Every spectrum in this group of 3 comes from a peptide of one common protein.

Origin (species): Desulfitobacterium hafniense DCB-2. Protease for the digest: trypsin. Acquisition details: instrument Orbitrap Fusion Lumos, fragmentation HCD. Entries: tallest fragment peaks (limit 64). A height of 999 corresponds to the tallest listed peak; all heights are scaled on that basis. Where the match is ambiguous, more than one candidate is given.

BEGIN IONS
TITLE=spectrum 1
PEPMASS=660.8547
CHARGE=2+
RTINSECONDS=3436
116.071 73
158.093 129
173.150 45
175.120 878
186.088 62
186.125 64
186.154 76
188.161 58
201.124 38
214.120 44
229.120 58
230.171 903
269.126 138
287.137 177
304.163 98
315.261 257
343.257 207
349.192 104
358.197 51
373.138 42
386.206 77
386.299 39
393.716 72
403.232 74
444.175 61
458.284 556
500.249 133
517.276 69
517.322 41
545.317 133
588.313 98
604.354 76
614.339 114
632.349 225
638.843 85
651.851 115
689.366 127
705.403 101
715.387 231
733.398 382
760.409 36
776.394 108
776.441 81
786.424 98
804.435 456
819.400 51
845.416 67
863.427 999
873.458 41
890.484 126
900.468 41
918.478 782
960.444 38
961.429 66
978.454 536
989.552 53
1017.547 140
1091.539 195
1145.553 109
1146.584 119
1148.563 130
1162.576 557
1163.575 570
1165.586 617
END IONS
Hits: {"[+229.1629]-IDSSTANVER": "99%"}
Peak identities: [(863.427, "y(8)+"), (230.171, "whole tag"), (175.120, "y(1)+"), (918.478, "b(7)+"), (458.284, "b(2)+"), (978.454, "y(9)+"), (804.435, "b(6)+"), (733.398, "b(5)+"), (315.261, "a(1)+"), (715.387, "b(5)-H2O+"), (632.349, "b(4)+"), (343.257, "b(1)+"), (287.137, "y(2)-NH3+"), (1017.547, "b(8)+"), (545.317, "b(3)+"), (500.249, "y(4)-NH3+"), (158.093, "y(1)-NH3+"), (689.366, "y(6)+"), (890.484, "a(7)+"), (1146.584, "b(9)+"), (651.851, "prec-H2O++"), (614.339, "b(4)-H2O+"), (776.394, "y(7)+"), (705.403, "a(5)+"), (786.424, "b(6)-H2O+"), (588.313, "y(5)+"), (304.163, "y(2)+"), (776.441, "a(6)+"), (386.206, "y(3)-NH3+"), (604.354, "a(4)+"), (403.232, "y(3)+"), (517.276, "y(4)+"), (845.416, "y(8)-H2O+"), (961.429, "y(9)-NH3+"), (186.125, "int(NV-CO)"), (186.088, "int(AN)"), (229.120, "int(VE)"), (989.552, "a(8)+"), (214.120, "int(NV)"), (517.322, "a(3)+"), (900.468, "b(7)-H2O+"), (960.444, "y(9)-H2O+"), (201.124, "int(VE-CO)")]

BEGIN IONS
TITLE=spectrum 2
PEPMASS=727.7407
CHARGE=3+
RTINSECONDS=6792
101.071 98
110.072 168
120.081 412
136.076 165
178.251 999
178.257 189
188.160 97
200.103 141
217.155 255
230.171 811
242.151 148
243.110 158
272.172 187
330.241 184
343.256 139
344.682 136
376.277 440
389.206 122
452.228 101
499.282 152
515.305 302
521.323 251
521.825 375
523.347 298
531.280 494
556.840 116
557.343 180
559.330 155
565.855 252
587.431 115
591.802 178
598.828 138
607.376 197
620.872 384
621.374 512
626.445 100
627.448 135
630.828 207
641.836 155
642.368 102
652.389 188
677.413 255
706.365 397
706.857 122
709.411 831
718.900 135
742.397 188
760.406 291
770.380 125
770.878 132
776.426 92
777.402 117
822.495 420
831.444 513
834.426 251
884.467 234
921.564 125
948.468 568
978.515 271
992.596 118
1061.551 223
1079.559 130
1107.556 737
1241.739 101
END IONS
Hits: {"[+229.1629]-LSEM[+15.9949]AGNLQAVIGEFK[+229.1629]": "99%"}
Peak identities: [(709.411, "y(4)+"), (230.171, "whole tag"), (948.468, "b(7)+"), (376.277, "y(1)+"), (822.495, "y(5)+"), (120.081, "imm. F"), (706.365, "b(4)+"), (523.347, "y(2)+"), (834.426, "b(6)+"), (884.467, "b(7)-CH4SO+"), (1061.551, "b(8)+"), (652.389, "y(3)+"), (243.110, "int(AGN)"), (559.330, "b(3)+"), (343.256, "b(1)+"), (921.564, "y(6)+"), (992.596, "y(7)+"), (777.402, "b(5)+"), (642.368, "b(4)-CH4SO+"), (101.071, "imm. Q")]

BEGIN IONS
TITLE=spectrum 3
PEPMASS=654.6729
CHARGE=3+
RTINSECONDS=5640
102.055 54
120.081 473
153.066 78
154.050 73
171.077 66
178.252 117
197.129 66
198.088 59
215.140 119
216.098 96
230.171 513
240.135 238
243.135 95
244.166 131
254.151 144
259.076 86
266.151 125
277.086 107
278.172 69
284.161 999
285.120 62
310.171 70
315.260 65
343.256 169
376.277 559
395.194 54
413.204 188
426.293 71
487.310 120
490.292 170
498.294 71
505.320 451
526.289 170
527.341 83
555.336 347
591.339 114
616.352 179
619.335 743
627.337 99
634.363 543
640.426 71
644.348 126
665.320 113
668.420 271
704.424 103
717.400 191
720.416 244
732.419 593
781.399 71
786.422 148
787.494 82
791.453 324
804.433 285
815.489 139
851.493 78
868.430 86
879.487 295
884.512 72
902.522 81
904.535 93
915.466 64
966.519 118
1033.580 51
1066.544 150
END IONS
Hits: {"[+229.1629]-LM[+15.9949]ELFSQSM[+15.9949]EEK[+229.1629]": "99%"}
Peak identities: [(619.335, "b(3)+"), (732.419, "b(4)+"), (376.277, "y(1)+"), (634.363, "y(3)+"), (230.171, "whole tag"), (120.081, "imm. F"), (505.320, "y(2)+"), (555.336, "b(3)-CH4SO+"), (879.487, "b(5)+"), (804.433, "y(5)-CH4SO+"), (668.420, "b(4)-CH4SO+"), (717.400, "y(4)-CH4SO+"), (616.352, "y(3)-H2O+"), (490.292, "b(2)+"), (343.256, "b(1)+"), (815.489, "b(5)-CH4SO+"), (487.310, "y(2)-H2O+"), (966.519, "b(6)+"), (591.339, "a(3)+"), (704.424, "a(4)+"), (868.430, "y(5)+"), (902.522, "b(6)-CH4SO+"), (851.493, "a(5)+"), (426.293, "b(2)-CH4SO+"), (781.399, "y(4)+"), (315.260, "a(1)+"), (102.055, "imm. E")]

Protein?
Methyl-accepting chemotaxis sensory transducer (Dhaf_3136, B8G098).

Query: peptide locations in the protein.
LMELFSQSMEEK (237-248), IDSSTANVER (438-447), LSEMAGNLQAVIGEFK (662-677).

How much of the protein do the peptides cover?
Residues covered: 38; residues in the protein: 678; coverage: 6%.